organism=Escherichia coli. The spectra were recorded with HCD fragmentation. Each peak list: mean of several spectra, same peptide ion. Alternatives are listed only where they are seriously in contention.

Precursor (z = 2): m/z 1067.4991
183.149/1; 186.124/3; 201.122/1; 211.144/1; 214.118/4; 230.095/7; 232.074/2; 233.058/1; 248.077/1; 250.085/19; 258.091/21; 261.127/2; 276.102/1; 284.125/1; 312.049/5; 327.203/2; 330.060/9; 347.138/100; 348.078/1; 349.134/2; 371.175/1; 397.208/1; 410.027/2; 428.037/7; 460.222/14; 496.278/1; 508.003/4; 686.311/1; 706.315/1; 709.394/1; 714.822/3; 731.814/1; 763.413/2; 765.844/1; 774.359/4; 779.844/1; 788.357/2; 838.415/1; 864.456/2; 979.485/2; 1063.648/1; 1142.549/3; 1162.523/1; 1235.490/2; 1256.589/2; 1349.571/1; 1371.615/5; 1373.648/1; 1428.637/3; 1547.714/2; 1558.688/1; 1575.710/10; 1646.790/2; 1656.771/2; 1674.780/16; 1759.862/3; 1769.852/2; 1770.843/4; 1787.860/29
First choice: VNLIGEHTDYNDGFVLPC(cam)A
Confidence: 99%
Also possible: -
Modified residues: carbamidomethylation on C18
Calculated monoisotopic mass: 2132.9837 Da
Bond coverage: 13 of 18
From protein: Galactokinase (galK, P0A6T3)
Protein positions: 29-47
Species: Escherichia coli
What each peak is:
- 183.15: LP-CO internal
- 186.12: a2
- 211.14: LP internal
- 214.12: b2
- 230.10: PC(cam)-CO internal
- 232.07: y2-H2O
- 250.09: y2
- 258.09: PC(cam) internal
- 327.20: b3
- 347.14: y3
- 371.18: LPC(cam) internal
- 460.22: y4
- 686.31: b12²⁺
- 706.32: b13-NH3²⁺
- 714.82: b13²⁺
- 763.41: b7
- 779.84: b14-NH3²⁺
- 788.36: b14²⁺
- 864.46: b8
- 979.49: b9
- 1142.55: b10
- 1256.59: b11
- 1371.62: b12
- 1428.64: b13
- 1547.71: a14
- 1558.69: b14-NH3
- 1575.71: b14
- 1646.79: a15
- 1656.77: b15-H2O
- 1674.78: b15
- 1759.86: a16
- 1769.85: b16-H2O
- 1770.84: b16-NH3
- 1787.86: b16